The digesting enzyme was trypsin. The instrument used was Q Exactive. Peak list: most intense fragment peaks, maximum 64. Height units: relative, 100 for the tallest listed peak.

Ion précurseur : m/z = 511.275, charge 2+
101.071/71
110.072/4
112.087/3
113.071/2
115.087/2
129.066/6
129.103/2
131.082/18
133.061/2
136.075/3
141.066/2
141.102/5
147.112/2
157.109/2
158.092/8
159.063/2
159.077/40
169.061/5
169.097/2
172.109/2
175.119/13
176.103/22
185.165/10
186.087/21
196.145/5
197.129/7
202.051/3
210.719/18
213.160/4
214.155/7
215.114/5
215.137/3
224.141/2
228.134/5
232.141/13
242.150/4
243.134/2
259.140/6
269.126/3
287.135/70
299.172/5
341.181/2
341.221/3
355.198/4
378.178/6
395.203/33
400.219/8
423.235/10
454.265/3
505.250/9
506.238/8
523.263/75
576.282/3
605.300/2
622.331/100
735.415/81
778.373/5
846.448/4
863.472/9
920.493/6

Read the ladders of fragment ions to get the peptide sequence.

Neutral mass 1020.535 Da (precursor m/z 511.275, 2+).

In the y series, reading runs from the C-terminus and begins at water plus a proton (19.018):
y1 175.119: +156.101 = R
y2 232.141: +57.022 = G
y3 395.203: +163.062 = Y
y4 523.263: +128.060 = Q
y5 622.331: +99.068 = V
y6 735.415: +113.084 = L/I
y7 863.472: +128.057 = Q
y8 920.493: +57.021 = G
From the last y ion up to MH+: 101.05 = T

The b ladder begins at 1.007 (a proton) and is read from the N-terminus:
b2 159.077: +158.070 = possibly A + S, or G + T
b3 287.135: +128.058 = Q
b4 400.219: +113.084 = L/I

Sequence matched: TGQLVQYGR (theoretical mass 1020.535 Da). The mass differences alone cannot distinguish L from I.

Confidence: 99%
Annotation: y5 622.331, y6 735.415, y4 523.263, immonium Q 101.071, b3 287.135, b2 159.077, y3 395.203, int. GQ 186.087, a2 131.082, y2 232.141, y1 175.119, int. LV-CO 185.165, y4-H2O 505.250, y7 863.472, b4 400.219, y4-NH3 506.238, y1-NH3 158.092, int. QL-CO 214.155, y8 920.493, y3-NH3 378.178, a3 259.140, int. GQL 299.172, y2-NH3 215.114, int. VQ 228.134, y7-NH3 846.448, int. LV 213.160, int. QL 242.150, immonium Y 136.075, immonium R-NH3 112.087, int. QLV 341.221, b3-H2O 269.126, y5-NH3 605.300, b2-H2O 141.066, y1-H2O 157.109